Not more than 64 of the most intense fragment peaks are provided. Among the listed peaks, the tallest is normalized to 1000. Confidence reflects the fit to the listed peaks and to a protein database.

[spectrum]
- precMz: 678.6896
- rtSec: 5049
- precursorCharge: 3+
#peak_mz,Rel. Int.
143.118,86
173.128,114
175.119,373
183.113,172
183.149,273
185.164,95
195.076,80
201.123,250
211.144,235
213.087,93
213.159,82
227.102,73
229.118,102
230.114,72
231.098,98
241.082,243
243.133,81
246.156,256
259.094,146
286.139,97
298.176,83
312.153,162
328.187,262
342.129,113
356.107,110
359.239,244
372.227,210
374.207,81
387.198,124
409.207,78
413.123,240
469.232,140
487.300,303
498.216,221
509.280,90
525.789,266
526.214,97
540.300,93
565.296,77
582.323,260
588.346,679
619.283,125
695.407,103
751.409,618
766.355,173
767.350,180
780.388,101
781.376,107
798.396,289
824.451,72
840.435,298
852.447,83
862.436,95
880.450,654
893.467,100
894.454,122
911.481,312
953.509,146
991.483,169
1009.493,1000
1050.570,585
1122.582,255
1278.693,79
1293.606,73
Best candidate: EEDGIVLDLPLYPAHPQK
Confidence in the match: 0.99
PTMs: none; Formula: C93H144N22O29; Theoretical neutral mass: 2033.0470 Da; Precursor error: +0.0 ppm; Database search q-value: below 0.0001; Measured neutral mass: 2033.047 Da; Residues the ladder does not order: D3-L7, Y12-A14, Q17-K18
Marked peaks: 231.098 (a2); 241.082 (b2-H2O); 259.094 (b2); 286.139 (int DGI); 328.187 (int VLD); 356.107 (b3-H2O); 372.227 (y3); 374.207 (int PLY); 413.123 (b4-H2O); 509.280 (y4); 525.789 (y9(2+)); 526.214 (b5-H2O); 582.323 (y10(2+)); 840.435 (y7); 880.450 (b16(2+)); 953.509 (y8); 1050.570 (y9); 1278.693 (y11)
Likely interfering peptide: LSEPLSGNLLEEYTQLAR, charge 3, m/z 678.36; its peaks: 175.119 (y1); 201.123 (b2); 246.156 (y2); 359.239 (y3); 487.300 (y4); 540.300 (b5); 588.346 (y5); 751.409 (y6); 798.396 (b8); 911.481 (b9); 1009.493 (y8); 1122.582 (y9)

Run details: The sample was obtained from Bos taurus. Recorded for this sample: strain: German Holstein; material: kidney cortex and medulla; medium: total mixed ration, 15% crude protein. Digestion: trypsin. Acquisition instrument: Q Exactive HF.